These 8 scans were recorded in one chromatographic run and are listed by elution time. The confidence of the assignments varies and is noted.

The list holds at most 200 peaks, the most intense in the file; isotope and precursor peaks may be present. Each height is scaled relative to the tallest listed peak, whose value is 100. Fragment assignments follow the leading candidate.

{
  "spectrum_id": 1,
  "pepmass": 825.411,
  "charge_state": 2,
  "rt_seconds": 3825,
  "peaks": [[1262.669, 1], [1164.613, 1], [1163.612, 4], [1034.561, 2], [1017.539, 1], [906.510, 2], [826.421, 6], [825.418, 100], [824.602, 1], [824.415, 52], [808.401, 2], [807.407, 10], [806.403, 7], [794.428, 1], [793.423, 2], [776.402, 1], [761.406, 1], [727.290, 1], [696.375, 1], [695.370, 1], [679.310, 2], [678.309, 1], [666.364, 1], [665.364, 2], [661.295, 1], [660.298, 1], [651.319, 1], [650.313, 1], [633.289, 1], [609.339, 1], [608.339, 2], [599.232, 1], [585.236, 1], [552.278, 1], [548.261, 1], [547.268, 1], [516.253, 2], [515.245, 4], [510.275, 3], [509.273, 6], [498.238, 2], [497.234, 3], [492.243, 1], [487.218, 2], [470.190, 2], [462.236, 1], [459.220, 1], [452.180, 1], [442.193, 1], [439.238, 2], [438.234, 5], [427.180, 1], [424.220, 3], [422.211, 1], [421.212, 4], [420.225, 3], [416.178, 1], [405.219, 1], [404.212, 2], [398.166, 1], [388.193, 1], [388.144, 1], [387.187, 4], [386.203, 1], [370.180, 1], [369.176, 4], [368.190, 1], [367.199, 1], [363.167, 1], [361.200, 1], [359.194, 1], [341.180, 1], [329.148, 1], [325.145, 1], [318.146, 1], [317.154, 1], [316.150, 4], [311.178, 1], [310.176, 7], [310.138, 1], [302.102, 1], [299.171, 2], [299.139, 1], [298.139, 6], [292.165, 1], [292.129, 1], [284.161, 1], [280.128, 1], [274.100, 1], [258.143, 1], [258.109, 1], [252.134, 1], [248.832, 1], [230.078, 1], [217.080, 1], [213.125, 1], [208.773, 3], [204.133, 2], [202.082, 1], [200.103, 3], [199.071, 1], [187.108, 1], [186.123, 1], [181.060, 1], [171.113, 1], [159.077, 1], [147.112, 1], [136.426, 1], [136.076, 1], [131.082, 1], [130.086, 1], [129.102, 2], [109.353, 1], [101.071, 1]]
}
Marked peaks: 147.11: y1; 204.13: y2; 367.20: y3; 424.22: y4; 552.28: y5; 665.36: y6; 793.42: y7; 906.51: y8; 1034.56: y9; 1163.61: y10; 1262.67: y11; 159.08: b2; 274.10: b3; 388.14: b4; 487.22: b5; 129.10: y1-H2O; 130.09: y1-NH3; 186.12: y2-H2O; 187.11: y2-NH3; 776.40: y7-NH3; 1017.54: y9-NH3; 509.27: y9-NH3++; 470.19: b5-NH3; 599.23: b6-NH3; 727.29: b7-NH3; 131.08: a2; 459.22: a5; 825.42: prec++; 299.17: internal LQG; 329.15: internal DNV; 462.24: internal LQGY; 101.07: Imm-Q; 136.08: Imm-Y; 666.36: y6 M+1; 794.43: y7 M+1; 1164.61: y10 M+1
What it could be:
1. SADNVEQIQLQGYGK | 99%

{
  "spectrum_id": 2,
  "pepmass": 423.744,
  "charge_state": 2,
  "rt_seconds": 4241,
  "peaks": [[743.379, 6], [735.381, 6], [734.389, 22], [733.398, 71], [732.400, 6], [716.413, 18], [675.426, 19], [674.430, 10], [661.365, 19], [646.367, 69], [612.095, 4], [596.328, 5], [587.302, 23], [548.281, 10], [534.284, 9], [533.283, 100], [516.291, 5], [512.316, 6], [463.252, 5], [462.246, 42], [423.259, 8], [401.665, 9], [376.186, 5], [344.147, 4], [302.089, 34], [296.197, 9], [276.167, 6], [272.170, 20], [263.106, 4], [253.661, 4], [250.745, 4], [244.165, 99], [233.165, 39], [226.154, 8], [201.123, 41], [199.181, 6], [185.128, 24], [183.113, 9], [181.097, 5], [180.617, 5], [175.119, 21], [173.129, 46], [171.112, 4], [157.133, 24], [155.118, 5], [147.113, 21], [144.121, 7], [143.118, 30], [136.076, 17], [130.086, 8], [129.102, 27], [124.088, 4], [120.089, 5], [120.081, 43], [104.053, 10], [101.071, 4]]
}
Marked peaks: 175.12: y1; 276.17: y2; 462.25: y3; 533.28: y4; 646.37: y5; 733.40: y6; 201.12: b2; 183.11: b2-H2O; 296.20: b3-H2O; 173.13: a2; 463.25: y3 M+1; 534.28: y4 M+1
What it could be:
1. LSIAWTR | 99%

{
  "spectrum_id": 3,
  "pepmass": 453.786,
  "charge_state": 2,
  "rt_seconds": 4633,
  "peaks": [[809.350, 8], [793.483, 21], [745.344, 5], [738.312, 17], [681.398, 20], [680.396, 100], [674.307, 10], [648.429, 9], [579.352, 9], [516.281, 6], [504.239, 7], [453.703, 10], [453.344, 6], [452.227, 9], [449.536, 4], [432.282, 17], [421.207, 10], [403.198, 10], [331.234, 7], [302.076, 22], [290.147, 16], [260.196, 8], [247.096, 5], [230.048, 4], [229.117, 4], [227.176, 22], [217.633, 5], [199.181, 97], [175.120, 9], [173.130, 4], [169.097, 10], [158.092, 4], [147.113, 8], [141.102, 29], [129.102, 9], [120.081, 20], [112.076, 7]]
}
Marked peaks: 147.11: y1; 260.20: y2; 331.23: y3; 432.28: y4; 579.35: y5; 680.40: y6; 793.48: y7; 227.18: b2; 129.10: y1-H2O; 199.18: a2; 421.21: internal TFTA; 120.08: Imm-F; 681.40: y6 M+1
What it could be:
1. IITFTAIK | 99%

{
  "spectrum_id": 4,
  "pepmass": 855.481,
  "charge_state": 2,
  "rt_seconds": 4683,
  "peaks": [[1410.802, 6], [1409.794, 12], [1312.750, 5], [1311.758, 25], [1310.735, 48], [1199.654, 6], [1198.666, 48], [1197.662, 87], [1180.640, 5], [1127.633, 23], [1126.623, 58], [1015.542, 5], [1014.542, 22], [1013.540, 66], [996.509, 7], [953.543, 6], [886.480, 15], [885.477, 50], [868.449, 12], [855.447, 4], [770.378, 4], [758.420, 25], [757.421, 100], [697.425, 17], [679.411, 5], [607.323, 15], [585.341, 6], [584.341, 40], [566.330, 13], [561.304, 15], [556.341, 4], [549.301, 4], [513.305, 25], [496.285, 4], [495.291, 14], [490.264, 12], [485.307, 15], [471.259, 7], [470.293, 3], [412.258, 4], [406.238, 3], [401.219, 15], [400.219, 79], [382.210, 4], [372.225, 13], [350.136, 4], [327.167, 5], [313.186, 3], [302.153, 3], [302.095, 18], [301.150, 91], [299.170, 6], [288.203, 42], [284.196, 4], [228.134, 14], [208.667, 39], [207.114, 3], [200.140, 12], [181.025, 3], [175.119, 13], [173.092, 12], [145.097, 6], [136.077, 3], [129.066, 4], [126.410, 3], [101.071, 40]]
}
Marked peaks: 175.12: y1; 288.20: y2; 490.26: y4; 561.30: y5; 757.42: y7; 885.48: y8; 1013.54: y9; 1126.62: y10; 1197.66: y11; 1310.74: y12; 173.09: b2; 301.15: b3; 400.22: b4; 513.31: b5; 584.34: b6; 697.43: b7; 953.54: b9; 868.45: y8-NH3; 996.51: y9-NH3; 1180.64: y11-NH3; 382.21: b4-H2O; 495.29: b5-H2O; 566.33: b6-H2O; 679.41: b7-H2O; 145.10: a2; 372.23: a4; 485.31: a5; 556.34: a6; 200.14: internal QV-CO; 228.13: internal QV; 284.20: internal VIA; 299.17: internal AQV; 313.19: internal ALQ; 412.26: internal AQVI; 101.07: Imm-Q; 302.15: b3 M+1; 401.22: b4 M+1; 585.34: b6 M+1; 758.42: y7 M+1; 886.48: y8 M+1; 1014.54: y9 M+1; 1015.54: y9 M+2; 1127.63: y10 M+1; 1198.67: y11 M+1
What it could be:
1. TAQVIALQQPVASDLR | 99%

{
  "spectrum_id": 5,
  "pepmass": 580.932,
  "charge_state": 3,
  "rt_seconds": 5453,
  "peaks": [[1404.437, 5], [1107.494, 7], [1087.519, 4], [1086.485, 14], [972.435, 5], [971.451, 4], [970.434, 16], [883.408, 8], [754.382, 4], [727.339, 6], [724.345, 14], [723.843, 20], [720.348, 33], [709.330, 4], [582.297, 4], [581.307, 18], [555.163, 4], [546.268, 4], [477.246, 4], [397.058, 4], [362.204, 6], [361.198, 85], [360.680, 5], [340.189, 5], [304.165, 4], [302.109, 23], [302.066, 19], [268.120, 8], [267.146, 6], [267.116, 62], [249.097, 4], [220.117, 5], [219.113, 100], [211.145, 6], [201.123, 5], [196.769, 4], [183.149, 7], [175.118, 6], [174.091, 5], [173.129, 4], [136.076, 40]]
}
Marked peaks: 175.12: y1; 361.20: y2; 720.35: y5; 360.68: y5++; 883.41: y6; 970.43: y7; 1107.49: y8; 723.84: y11++; 267.12: a2; 183.15: internal PL-CO; 211.15: internal PL; 477.25: internal PLEH; 727.34: internal PLEHSY; 136.08: Imm-Y; 268.12: a2 M+1; 362.20: y2 M+1; 724.35: y11++ M+1
What it could be:
1. YMPLEHSYPFDWR | 65%
2. YMPIEHSYPFDWR | 35%

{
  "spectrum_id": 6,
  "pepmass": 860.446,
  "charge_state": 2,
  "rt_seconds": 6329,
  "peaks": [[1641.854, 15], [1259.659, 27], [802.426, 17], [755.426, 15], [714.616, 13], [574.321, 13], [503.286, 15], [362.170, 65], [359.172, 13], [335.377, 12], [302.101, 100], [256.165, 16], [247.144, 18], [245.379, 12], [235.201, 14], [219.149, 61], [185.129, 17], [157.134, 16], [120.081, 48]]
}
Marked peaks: 503.29: y4; 574.32: y5; 802.43: y7; 1259.66: y11; 247.14: b2; 362.17: b3; 219.15: a2; 157.13: internal AL-CO; 185.13: internal AL; 120.08: Imm-F
What it could be:
1. FVDVNETIIDALNEK | 90%

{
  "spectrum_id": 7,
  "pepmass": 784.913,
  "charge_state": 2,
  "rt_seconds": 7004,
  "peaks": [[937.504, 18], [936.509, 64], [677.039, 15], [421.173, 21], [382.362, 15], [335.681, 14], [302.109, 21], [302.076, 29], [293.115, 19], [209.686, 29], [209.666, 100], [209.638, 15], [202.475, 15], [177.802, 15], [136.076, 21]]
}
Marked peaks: 936.51: y8; 293.12: b2; 421.17: b3; 136.08: Imm-Y; 937.50: y8 M+1
What it could be:
1. YEQLVSEFAELIK | 90%

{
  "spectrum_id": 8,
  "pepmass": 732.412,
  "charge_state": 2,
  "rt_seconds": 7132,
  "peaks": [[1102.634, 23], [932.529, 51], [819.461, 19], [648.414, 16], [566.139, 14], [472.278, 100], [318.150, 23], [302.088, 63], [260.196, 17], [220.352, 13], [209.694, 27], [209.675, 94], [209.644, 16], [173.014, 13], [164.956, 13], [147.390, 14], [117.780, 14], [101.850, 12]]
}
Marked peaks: 260.20: y2; 472.28: y4; 819.46: y7; 932.53: y8; 1102.63: y10; 318.15: internal M[Oxidation]GL
What it could be:
1. ITM[Oxidation]GLLSFIPDLK | 90%

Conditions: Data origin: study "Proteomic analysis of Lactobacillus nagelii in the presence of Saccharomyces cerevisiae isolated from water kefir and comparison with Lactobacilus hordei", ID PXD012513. The digest was prepared with trypsin. Fragmentation: HCD; instrument: Q Exactive HF.